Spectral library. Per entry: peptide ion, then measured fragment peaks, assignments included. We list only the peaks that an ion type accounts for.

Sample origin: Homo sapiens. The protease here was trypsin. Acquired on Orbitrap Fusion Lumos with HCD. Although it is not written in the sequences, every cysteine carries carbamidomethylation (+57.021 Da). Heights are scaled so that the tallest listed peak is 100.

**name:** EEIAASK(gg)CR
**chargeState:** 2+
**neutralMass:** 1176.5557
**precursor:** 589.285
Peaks
231.098, 19 a2
241.082, 16 b2-H2O
259.092, 45 b2
354.166, 28 b3-H2O
403.702, 12 y6^2
425.203, 15 b4-H2O
664.319, 53 y4
735.356, 79 y5
806.394, 100 y6
919.482, 30 y7
//
Conf.: 99%